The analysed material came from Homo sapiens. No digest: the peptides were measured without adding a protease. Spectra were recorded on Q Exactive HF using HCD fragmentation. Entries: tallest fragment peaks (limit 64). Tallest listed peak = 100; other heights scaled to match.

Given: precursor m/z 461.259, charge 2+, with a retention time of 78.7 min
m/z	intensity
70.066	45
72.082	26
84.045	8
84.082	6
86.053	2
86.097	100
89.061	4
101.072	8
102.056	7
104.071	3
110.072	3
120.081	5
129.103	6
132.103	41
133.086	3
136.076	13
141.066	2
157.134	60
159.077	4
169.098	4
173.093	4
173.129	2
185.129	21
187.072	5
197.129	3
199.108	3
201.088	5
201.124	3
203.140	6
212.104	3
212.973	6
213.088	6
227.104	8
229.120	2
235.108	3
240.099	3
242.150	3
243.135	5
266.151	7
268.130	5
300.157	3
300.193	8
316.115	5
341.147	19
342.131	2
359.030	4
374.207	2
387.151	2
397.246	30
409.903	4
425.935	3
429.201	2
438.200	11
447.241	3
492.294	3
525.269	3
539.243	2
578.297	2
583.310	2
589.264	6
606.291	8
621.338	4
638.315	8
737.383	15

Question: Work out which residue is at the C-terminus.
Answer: Leucine or isoleucine (L/I).

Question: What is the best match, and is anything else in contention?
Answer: ALPENPPAI
Confidence: firm, 98%

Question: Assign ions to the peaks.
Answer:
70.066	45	imm. P
72.082	26	?
84.045	8	imm. E-H2O
84.082	6	?
86.053	2	?
86.097	100	imm. L/I
89.061	4	?
101.072	8	?
102.056	7	imm. E
104.071	3	?
110.072	3	?
120.081	5	?
129.103	6	?
132.103	41	y1+
133.086	3	?
136.076	13	?
141.066	2	?
157.134	60	a2+
159.077	4	?
169.098	4	int. PA
173.093	4	?
173.129	2	?
185.129	21	b2+
187.072	5	?
197.129	3	?
199.108	3	int. PE-CO
201.088	5	?
201.124	3	?
203.140	6	y2+
212.104	3	int. NP
212.973	6	?
213.088	6	?
227.104	8	int. PE
229.120	2	?
235.108	3	?
240.099	3	?
242.150	3	?
243.135	5	?
266.151	7	int. PPA
268.130	5	?
300.157	3	?
300.193	8	y3+
316.115	5	?
341.147	19	int. PEN
342.131	2	?
359.030	4	?
374.207	2	?
387.151	2	?
397.246	30	y4+
409.903	4	?
425.935	3	?
429.201	2	?
438.200	11	int. PENP
447.241	3	?
492.294	3	?
525.269	3	b5+
539.243	2	?
578.297	2	?
583.310	2	?
589.264	6	?
606.291	8	int. PENPPA
621.338	4	?
638.315	8	?
737.383	15	y7+

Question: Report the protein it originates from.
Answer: ATP synthase peripheral stalk subunit d, mitochondrial (ATP5PD, O75947), residues 44 to 52.

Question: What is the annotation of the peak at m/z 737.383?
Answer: m/z 737.383 corresponds to y7+, i.e. the last 7 residues (PENPPAI), charge 1+.